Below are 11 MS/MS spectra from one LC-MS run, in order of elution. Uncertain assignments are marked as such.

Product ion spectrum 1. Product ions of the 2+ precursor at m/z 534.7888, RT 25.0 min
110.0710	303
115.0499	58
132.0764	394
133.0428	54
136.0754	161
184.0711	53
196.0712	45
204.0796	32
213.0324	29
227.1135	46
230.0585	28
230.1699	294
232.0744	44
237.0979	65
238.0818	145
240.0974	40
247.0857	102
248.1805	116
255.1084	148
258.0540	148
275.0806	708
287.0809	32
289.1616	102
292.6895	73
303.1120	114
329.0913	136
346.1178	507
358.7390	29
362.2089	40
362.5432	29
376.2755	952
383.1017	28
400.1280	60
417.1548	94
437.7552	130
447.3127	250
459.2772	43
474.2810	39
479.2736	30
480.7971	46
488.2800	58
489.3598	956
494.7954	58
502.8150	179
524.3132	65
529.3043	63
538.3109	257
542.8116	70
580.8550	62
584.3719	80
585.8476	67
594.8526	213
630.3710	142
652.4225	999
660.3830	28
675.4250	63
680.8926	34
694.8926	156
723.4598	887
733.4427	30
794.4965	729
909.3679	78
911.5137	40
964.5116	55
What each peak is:
ion	m/z
imm C(cam)	133.0428
imm Y	136.0754
int. C[+57.0215]A-CO	204.0796
whole tag	230.1699
int. C[+57.0215]A	232.0744
a2	247.0857
b2-NH3	258.0540
b2	275.0806
int. C[+57.0215]AA	303.1120
b3-NH3	329.0913
b3	346.1178
y1	376.2755
b4-NH3	400.1280
b4	417.1548
y2	489.3598
y3	652.4225
y4	723.4598
y5	794.4965
First choice: NC[+57.0215]AAYLK[+229.1629] (98%)
Modifications: carbamidomethylation on C2 and a TMT 6/10/11-plex tag on K7

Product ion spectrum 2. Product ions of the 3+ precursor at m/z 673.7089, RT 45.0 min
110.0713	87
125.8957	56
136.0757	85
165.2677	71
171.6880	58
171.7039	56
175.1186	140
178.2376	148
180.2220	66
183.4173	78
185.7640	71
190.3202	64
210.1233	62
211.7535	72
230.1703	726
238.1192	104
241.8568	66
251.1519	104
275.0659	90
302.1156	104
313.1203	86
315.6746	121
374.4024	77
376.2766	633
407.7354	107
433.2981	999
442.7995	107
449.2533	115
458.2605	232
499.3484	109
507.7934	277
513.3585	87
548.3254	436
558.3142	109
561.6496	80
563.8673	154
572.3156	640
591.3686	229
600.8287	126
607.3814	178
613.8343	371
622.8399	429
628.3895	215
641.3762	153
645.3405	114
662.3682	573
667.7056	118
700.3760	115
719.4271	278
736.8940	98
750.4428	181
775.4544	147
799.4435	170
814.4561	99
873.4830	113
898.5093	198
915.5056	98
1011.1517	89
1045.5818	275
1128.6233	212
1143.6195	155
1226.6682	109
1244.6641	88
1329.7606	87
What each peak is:
ion	m/z
whole tag	230.1703
b2++	251.1519
b3++	315.6746
y1	376.2766
b5++	407.7354
y2	433.2981
b6-H2O++	449.2533
b6++	458.2605
b7++	507.7934
y3	548.3254
b8++	572.3156
b9-H2O++	613.8343
b9++	622.8399
y4-NH3	645.3405
y4	662.3682
prec-H2O+++	667.7056
y5	775.4544
b5	814.4561
b6	915.5056
b8	1143.6195
b9-H2O	1226.6682
b9	1244.6641
First choice: [+229.1629]-RDEIATVETINN[+0.9840]GK[+229.1629] (99%)
Modifications: a TMT 6/10/11-plex tag on the N-terminus, deamidation on N12 and a TMT 6/10/11-plex tag on K14 | Species: Felis catus

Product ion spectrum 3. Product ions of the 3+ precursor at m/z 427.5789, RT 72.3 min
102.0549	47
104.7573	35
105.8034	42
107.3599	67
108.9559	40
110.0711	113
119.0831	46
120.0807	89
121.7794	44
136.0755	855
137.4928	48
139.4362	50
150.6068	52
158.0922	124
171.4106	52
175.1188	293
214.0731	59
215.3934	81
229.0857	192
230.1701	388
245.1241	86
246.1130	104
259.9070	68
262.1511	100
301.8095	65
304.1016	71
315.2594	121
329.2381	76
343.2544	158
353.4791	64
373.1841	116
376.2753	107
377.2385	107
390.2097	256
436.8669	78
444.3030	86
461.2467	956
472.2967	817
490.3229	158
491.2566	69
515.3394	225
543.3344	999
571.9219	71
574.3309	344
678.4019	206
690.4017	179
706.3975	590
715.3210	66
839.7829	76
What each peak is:
ion	m/z
imm E	102.0549
imm Y	136.0755
y1-NH3	158.0922
y1	175.1188
whole tag	230.1701
y2-NH3	245.1241
y2	262.1511
a1	315.2594
b1	343.2544
y3-NH3	373.1841
y3	390.2097
a2	444.3030
y4	461.2467
b2	472.2967
a3	515.3394
b3	543.3344
y5	574.3309
a4	678.4019
b4	706.3975
First choice: [+229.1629]-IEAYLAQSR at M+1 (99%)
Modifications: a TMT 6/10/11-plex tag on the N-terminus | Species: Felis catus

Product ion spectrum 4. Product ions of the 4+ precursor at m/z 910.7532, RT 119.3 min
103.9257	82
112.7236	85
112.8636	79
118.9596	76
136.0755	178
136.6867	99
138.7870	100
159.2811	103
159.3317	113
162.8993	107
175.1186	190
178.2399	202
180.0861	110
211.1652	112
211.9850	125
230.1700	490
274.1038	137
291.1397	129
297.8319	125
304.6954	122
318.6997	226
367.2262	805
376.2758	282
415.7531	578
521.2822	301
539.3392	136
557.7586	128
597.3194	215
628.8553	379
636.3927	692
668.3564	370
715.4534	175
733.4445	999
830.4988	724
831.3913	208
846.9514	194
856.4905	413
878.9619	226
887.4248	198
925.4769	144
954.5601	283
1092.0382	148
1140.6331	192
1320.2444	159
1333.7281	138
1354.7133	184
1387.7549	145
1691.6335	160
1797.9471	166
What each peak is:
ion	m/z
imm Y	136.0755
whole tag	230.1700
int. SEG	274.1038
y3++	318.6997
b1	367.2262
y1	376.2758
y5++	415.7531
b7++	521.2822
y2	539.3392
b3	597.3194
y3	636.3927
b4	668.3564
y4	733.4445
y5	830.4988
b11++	856.4905
b13++	954.5601
b8	1140.6331
b10	1354.7133
First choice: [+229.1629]-HTEAPLYVVDK[+229.1629]PVLEESEGLGSPPPYK[+229.1629] at M+1 (99%)
Modifications: a TMT 6/10/11-plex tag on the N-terminus, a TMT 6/10/11-plex tag on K11 and a TMT 6/10/11-plex tag on K27 | Species: Felis catus

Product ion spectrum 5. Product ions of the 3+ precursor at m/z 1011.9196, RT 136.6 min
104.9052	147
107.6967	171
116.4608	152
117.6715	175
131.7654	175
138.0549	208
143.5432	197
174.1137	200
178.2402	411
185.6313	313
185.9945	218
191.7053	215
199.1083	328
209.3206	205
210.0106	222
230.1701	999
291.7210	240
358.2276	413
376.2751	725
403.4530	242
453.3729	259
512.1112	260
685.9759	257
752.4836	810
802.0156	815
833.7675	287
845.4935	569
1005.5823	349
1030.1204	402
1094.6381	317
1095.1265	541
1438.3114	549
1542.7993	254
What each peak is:
ion	m/z
whole tag	230.1701
b1	358.2276
y1	376.2751
b12++	752.4836
b13++	802.0156
y6	845.4935
prec-H2O+++	1005.5823
b17++	1030.1204
b18++	1094.6381
First choice: [+229.1629]-QLQALGLRPLLAVPTEEEPDSAVK[+229.1629] at M+1 (90%)
Modifications: a TMT 6/10/11-plex tag on the N-terminus and a TMT 6/10/11-plex tag on K24 | Species: Felis catus

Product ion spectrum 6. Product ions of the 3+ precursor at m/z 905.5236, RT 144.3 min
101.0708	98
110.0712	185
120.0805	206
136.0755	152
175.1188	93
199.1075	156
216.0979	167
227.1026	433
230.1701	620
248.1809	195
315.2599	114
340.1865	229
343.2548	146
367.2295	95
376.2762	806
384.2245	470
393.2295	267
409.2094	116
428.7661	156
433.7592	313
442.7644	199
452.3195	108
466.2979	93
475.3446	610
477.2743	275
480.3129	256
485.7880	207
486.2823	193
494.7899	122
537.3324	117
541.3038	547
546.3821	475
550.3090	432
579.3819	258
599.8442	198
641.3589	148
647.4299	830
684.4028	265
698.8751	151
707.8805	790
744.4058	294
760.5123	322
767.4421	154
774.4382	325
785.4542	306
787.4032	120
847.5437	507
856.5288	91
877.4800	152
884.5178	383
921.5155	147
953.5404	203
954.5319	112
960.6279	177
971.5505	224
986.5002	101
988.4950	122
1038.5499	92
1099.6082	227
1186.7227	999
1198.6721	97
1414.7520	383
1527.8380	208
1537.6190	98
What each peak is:
ion	m/z
imm Q	101.0708
imm H	110.0712
imm F	120.0805
int. PE-CO	199.1075
int. SQ	216.0979
int. PE	227.1026
whole tag	230.1701
a1	315.2599
int. IPE	340.1865
b1	343.2548
y1	376.2762
b5-H2O++	384.2245
b5++	393.2295
b6-H2O++	433.7592
b6++	442.7644
a2	452.3195
y2	475.3446
b7-H2O++	477.2743
b2	480.3129
b7++	486.2823
b3	537.3324
b8-H2O++	541.3038
y3	546.3821
b8++	550.3090
b9++	599.8442
b10-H2O++	641.3589
y4	647.4299
b4	684.4028
b11-H2O++	698.8751
b11++	707.8805
y5	760.5123
b5-H2O	767.4421
b5	785.4542
y6	847.5437
a6	856.5288
b6	884.5178
b7-H2O	953.5404
y7	960.6279
b7	971.5505
b8	1099.6082
y9	1186.7227
b9	1198.6721
b11	1414.7520
b12	1527.8380
First choice: [+229.1629]-IHGFTVSQVTDIPELSLTAVK[+229.1629] at M+1 (99%)
Modifications: a TMT 6/10/11-plex tag on the N-terminus and a TMT 6/10/11-plex tag on K21 | Species: Felis catus

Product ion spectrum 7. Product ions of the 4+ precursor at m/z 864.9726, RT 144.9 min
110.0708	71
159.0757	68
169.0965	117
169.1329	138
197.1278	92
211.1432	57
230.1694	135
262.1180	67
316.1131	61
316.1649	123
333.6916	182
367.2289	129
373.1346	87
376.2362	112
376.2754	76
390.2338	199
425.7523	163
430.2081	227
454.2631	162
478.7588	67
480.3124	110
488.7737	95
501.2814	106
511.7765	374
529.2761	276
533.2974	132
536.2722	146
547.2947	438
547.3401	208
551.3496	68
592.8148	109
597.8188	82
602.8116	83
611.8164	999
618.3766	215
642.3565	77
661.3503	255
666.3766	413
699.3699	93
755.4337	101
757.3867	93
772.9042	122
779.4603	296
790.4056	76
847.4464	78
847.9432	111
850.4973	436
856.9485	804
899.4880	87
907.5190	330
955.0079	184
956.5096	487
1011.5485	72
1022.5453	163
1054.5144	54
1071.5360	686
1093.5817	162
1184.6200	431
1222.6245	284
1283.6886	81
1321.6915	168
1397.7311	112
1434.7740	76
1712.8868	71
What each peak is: no assignments
First choice: none found

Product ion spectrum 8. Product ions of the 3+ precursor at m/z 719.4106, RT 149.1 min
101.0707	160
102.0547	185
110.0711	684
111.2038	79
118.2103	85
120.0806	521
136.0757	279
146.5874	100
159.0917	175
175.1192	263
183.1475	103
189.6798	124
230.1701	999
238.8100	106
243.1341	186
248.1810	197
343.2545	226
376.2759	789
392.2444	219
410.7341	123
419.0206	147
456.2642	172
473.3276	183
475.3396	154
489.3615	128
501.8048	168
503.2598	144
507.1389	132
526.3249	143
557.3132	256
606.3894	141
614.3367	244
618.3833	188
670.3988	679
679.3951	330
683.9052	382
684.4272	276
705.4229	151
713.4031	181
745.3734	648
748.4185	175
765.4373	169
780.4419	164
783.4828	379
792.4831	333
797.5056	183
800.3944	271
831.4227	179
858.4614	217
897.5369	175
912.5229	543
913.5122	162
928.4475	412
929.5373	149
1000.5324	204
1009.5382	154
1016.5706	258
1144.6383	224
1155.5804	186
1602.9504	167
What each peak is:
ion	m/z
imm Q	101.0707
imm E	102.0547
imm H	110.0711
imm F	120.0806
y1	175.1192
whole tag	230.1701
b3	557.3132
b4	670.3988
y5	679.3951
prec-NH3+++	713.4031
b5	783.4828
y6	792.4831
b6	912.5229
y7	929.5373
y8	1016.5706
y9	1144.6383
First choice: [+229.1629]-TPELIEVQSHIIMFLR at M+1 (99%)
Modifications: a TMT 6/10/11-plex tag on the N-terminus | Species: Felis catus

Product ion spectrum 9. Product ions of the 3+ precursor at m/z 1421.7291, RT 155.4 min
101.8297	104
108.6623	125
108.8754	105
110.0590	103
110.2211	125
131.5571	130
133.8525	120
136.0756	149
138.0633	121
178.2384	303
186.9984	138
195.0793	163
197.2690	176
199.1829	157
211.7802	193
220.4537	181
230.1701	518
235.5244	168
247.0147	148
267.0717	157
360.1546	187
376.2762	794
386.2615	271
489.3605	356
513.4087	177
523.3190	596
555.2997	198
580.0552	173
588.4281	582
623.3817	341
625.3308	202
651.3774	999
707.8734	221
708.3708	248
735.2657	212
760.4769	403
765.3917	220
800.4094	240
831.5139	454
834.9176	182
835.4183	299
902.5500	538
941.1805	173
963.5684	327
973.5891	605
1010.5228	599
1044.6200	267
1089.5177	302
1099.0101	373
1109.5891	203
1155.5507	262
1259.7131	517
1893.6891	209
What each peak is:
ion	m/z
imm Y	136.0756
whole tag	230.1701
int. PFD	360.1546
y1	376.2762
b2	386.2615
y2	489.3605
b3	523.3190
b8++	555.2997
y3	588.4281
a4	623.3817
b10-H2O++	625.3308
b4	651.3774
b11++	707.8734
b11++ iso1	708.3708
y5	760.4769
b12++	765.3917
y6	831.5139
b14-H2O++	835.4183
y7	902.5500
y8	973.5891
b7	1010.5228
y9	1044.6200
b19++	1099.0101
b8	1109.5891
b20++	1155.5507
y11	1259.7131
First choice: [+229.1629]-GVHQPFDVSAFN[+0.9840]ASYSDSGLFGIYTISQAAAAGDVIK[+229.1629] (60%); [+229.1629]-GVHQPFDVSAFNASYSDSGLFGIYTISQAAAAGDVIK[+229.1629] at M+1 (10%); something unlisted (30%)
The extra dalton could be deamidation or an isotope peak.

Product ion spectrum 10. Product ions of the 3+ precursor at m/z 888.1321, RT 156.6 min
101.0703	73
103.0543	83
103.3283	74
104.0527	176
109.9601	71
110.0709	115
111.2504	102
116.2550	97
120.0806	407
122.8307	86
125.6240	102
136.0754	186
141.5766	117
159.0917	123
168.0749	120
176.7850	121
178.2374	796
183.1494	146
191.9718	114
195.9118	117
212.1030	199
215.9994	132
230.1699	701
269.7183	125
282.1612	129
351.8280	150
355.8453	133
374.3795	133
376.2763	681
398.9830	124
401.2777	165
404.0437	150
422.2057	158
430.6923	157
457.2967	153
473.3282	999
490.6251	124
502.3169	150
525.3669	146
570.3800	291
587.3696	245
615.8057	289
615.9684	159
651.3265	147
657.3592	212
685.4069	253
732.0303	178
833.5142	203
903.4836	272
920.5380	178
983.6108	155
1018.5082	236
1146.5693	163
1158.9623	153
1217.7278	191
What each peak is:
ion	m/z
imm Q	101.0703
imm M	104.0527
imm F	120.0806
whole tag	230.1699
y1	376.2763
b2	457.2967
y2	473.3282
b3	570.3800
y3	587.3696
b4	685.4069
y5	833.5142
b6	903.4836
y6	920.5380
b7	1018.5082
b8	1146.5693
First choice: [+229.1629]-NLIDSMDQTAFAGFSFVNPK[+229.1629] at M+2 (99%)
Modifications: a TMT 6/10/11-plex tag on the N-terminus and a TMT 6/10/11-plex tag on K20 | Species: Felis catus

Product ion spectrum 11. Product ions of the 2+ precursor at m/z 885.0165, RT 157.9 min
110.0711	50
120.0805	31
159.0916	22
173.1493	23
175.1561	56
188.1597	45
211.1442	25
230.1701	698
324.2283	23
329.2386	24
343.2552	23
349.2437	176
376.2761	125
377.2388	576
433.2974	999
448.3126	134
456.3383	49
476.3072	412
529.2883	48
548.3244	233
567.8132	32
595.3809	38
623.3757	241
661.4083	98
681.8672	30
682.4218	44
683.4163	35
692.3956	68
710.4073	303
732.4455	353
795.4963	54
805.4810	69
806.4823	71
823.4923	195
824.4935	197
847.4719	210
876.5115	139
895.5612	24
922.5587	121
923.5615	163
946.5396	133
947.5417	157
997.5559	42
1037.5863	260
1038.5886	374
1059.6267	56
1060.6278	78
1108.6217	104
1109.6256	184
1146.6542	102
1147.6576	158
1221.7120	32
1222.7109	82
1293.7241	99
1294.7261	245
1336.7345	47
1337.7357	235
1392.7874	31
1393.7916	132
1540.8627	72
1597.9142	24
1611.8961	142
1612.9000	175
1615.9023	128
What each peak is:
ion	m/z
imm F	120.0805
whole tag	230.1701
a1	349.2437
y1	376.2761
b1	377.2388
y2	433.2974
a2	448.3126
b2	476.3072
y3	548.3244
a3	595.3809
b3	623.3757
y4	661.4083
b4-H2O	692.3956
b4	710.4073
y5	732.4455
a5	795.4963
b5-H2O	805.4810
b5-H2O iso1	806.4823
b5	823.4923
b5 iso1	824.4935
y6	847.4719
b6	922.5587
y7	946.5396
y7 iso1	947.5417
b7	1037.5863
y8	1059.6267
b8	1108.6217
y9	1146.6542
b9	1221.7120
y10	1293.7241
b10	1336.7345
y11	1392.7874
First choice: [+229.1629]-FVFSLVDAIN[+0.9840]GK[+229.1629] (99%)
Modifications: a TMT 6/10/11-plex tag on the N-terminus, deamidation on N10 and a TMT 6/10/11-plex tag on K12 | Species: Felis catus

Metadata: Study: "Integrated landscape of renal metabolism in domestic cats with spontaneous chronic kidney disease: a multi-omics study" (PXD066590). The sample originates from Felis catus. Sample details: material: kidney medulla. The digest was prepared with trypsin. Acquisition was done on Orbitrap Fusion Lumos.